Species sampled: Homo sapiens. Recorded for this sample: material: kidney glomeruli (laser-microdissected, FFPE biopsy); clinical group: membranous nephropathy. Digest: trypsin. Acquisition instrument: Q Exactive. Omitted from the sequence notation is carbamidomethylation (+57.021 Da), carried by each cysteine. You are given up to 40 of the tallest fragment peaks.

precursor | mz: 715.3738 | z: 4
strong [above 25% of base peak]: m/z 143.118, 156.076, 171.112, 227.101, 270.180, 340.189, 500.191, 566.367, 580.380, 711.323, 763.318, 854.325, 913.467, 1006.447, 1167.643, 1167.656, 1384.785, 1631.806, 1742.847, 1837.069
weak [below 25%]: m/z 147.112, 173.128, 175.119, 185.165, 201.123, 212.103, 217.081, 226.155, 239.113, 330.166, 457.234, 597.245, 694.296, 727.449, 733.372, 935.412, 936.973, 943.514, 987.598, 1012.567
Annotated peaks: 147.11: y1 +K, 580.38: y5, 727.45: y6 +F, 987.60: y8 +FL, 1384.79: y13, 1837.07: y17, 239.11: b2 +TH, 500.19: b4 +TC, 597.25: b5 +P, 694.30: b6 +P, 854.33: b7 +C, 226.16: y2-18, 212.10: int(GGP)
Sequence: THTCPPCPAPELLGGPSVFLFPPK[Methyl]PK (prob. 0.35)
Measured neutral mass: 2857.466 Da